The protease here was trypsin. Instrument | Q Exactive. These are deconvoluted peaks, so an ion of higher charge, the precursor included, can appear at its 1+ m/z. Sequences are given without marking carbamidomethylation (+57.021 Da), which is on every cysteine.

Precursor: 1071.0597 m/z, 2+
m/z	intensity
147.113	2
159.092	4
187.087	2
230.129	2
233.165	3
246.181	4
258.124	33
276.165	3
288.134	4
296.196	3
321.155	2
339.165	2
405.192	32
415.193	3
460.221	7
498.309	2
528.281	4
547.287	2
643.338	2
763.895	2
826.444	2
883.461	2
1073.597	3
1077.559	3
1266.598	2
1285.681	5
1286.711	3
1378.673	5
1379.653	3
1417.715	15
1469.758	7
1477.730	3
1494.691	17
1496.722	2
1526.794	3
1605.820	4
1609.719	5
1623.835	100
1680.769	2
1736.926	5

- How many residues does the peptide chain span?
  Its length is 19 residues.

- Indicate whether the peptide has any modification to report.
  No, nothing to report.

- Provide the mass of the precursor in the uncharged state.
  The neutral mass is 2140.105 Da, from (m/z − 1.00728) × 2.

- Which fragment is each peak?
  - y_1, 147.113
- y_2, 246.181
- y_4, 547.287
- y_9, 1073.597
- y_11, 1285.681
- y_11++, 643.338
- y_13, 1469.758
- y_14, 1526.794
- y_14++, 763.895
- y_15, 1623.835
- y_16, 1736.926
- b_2, 258.124
- b_3, 405.192
- y_15-H2O, 1605.820
- a_2, 230.129
- internal PGPS, 339.165
- internal LLWD, 528.281
- W immonium, 159.092

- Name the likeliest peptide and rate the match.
    AWFIPGPSPDVNSLLWDVK (confidence 99%)

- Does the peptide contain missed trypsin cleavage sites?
  No.

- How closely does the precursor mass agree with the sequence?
  Computed m/z 1071.0569, giving +2.6 ppm error.